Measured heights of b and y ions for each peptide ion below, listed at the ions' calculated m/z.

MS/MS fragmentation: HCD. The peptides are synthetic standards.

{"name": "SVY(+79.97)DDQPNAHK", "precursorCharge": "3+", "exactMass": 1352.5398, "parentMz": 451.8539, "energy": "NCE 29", "msms": [[147.11, 9, "y1"], [187.11, 27, "b2"], [283.66, 20, "y5^2+"], [284.17, 21, "y2"], [355.21, 14, "y3"], [405.20, 3, "y7^2+"], [430.14, 17, "b3"], [462.71, 3, "y8^2+"], [469.25, 18, "y4"], [545.16, 15, "b4"], [566.30, 100, "y5"], [584.23, 21, "y9^2+"], [633.76, 3, "y10^2+"], [660.19, 29, "b5"], [694.36, 1, "y6"], [788.25, 3, "b6"], [809.39, 4, "y7"], [924.42, 1, "y8"]]}

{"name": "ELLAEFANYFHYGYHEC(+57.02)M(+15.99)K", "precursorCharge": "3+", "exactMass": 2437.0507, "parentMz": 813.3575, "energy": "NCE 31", "msms": [[147.11, 3, "y1"], [243.13, 100, "b2"], [294.15, 9, "y2"], [356.22, 23, "b3"], [427.26, 7, "b4"], [454.18, 15, "y3"], [552.22, 2, "y8^2+"], [556.30, 4, "b5"], [583.22, 9, "y4"], [620.75, 10, "y9^2+"], [694.28, 8, "y10^2+"], [720.28, 13, "y5"], [775.81, 8, "y11^2+"], [832.83, 20, "y12^2+"], [868.35, 31, "y13^2+"], [883.34, 4, "y6"], [940.37, 18, "y7"], [941.89, 46, "y14^2+"], [1006.41, 32, "y15^2+"], [1041.93, 48, "y16^2+"], [1098.47, 28, "y17^2+"], [1103.43, 16, "y8"], [1240.49, 13, "y9"], [1387.56, 5, "y10"]]}

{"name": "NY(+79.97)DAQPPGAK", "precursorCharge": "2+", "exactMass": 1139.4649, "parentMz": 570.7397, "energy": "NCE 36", "msms": [[147.11, 4, "y1"], [218.15, 3, "y2"], [275.17, 5, "y3"], [358.08, 14, "b2"], [372.22, 21, "y4"], [469.28, 100, "y5"], [473.11, 17, "b3"], [544.14, 7, "b4"], [597.34, 2, "y6"], [668.37, 5, "y7"], [672.20, 1, "b5"], [783.40, 12, "y8"], [1026.43, 3, "y9"]]}

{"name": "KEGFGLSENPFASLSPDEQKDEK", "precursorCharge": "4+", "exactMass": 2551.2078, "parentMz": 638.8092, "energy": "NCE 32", "msms": [[147.11, 13, "y1"], [258.14, 40, "b2"], [276.16, 52, "y2"], [315.17, 5, "b3"], [360.19, 6, "b7^2+"], [388.69, 2, "y6^2+"], [391.18, 11, "y3"], [446.21, 2, "y7^2+"], [462.23, 10, "b4"], [481.73, 11, "b9^2+"], [494.73, 57, "y8^2+"], [519.26, 24, "b5"], [530.26, 14, "b10^2+"], [530.93, 63, "y14^3+"], [538.25, 54, "y9^2+"], [594.79, 20, "y10^2+"], [632.34, 50, "b6"], [638.31, 50, "y11^2+"], [639.31, 25, "b12^2+"], [647.34, 10, "y5"], [673.83, 100, "y12^2+"], [719.37, 25, "b7"], [747.36, 36, "y13^2+"], [776.38, 17, "y6"], [795.89, 69, "y14^2+"], [831.41, 5, "b16^2+"], [848.41, 42, "b8"], [852.91, 6, "y15^2+"], [891.41, 13, "y7"], [917.43, 9, "y16^2+"], [960.94, 2, "y17^2+"], [962.46, 76, "b9"], [988.46, 92, "y8"], [1059.51, 1, "b10"], [1075.49, 53, "y9"], [1188.57, 9, "y10"], [1275.61, 13, "y11"], [1277.62, 4, "b12"], [1346.64, 12, "y12"], [1493.71, 3, "y13"]]}

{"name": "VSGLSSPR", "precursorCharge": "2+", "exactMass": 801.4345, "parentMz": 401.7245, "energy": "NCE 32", "msms": [[175.12, 28, "y1"], [187.11, 14, "b2"], [244.13, 5, "b3"], [272.17, 8, "y2"], [359.20, 8, "y3"], [446.24, 47, "y4"], [559.32, 15, "y5"], [616.34, 75, "y6"], [703.37, 100, "y7"]]}